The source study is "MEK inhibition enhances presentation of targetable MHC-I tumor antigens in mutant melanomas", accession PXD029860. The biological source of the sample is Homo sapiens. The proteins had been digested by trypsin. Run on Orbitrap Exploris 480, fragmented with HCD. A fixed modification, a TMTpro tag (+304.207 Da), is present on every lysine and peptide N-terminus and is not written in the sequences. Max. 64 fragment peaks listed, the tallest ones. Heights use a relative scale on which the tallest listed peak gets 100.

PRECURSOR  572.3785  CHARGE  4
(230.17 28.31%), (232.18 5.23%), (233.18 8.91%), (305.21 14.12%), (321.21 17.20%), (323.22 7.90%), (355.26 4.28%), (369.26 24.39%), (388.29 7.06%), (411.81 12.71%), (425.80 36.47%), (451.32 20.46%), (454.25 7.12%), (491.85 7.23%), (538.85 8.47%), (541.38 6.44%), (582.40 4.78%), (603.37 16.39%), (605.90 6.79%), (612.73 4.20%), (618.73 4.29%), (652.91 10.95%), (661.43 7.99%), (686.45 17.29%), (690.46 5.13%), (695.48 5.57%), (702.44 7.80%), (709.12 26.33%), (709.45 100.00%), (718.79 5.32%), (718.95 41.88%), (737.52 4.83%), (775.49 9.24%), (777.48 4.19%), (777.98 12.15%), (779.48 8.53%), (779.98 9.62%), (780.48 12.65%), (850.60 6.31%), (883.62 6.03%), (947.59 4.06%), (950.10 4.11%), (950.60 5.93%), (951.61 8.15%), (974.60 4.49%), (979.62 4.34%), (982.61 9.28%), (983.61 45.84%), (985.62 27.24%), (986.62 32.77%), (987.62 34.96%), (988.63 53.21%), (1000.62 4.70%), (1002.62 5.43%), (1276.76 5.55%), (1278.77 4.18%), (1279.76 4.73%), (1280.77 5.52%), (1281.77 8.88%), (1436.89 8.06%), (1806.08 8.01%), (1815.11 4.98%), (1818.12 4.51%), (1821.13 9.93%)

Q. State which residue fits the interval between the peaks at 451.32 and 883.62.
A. The distance between the peaks is 432.30, which fits the residue mass of lysine (K) with a TMTpro tag, 432.30.

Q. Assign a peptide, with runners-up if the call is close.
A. KLPEEVVKK (confidence 0.99)

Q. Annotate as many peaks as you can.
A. 451.32 -> y1 +K; 883.62 -> y2 +K; 491.85 -> y3^2 +V; 541.38 -> y4^2 +V; 605.90 -> y5^2 +E; 1436.89 -> y7 +PE; 718.95 -> y7^2; 775.49 -> y8^2 +L; 737.52 -> b1 +K; 369.26 -> b1^2; 850.60 -> b2 +L; 425.80 -> b2^2; 538.85 -> b4^2 +PE; 603.37 -> b5^2 +E; 652.91 -> b6^2 +V; 702.44 -> b7^2 +V; 612.73 -> b8^3 +K; 305.21 -> intact tag

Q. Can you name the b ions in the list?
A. b1, b2, b4, b5, b6, b7 and b8.

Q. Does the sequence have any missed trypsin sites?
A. The enzyme failed to cut after K1 and K8, giving a count of 2.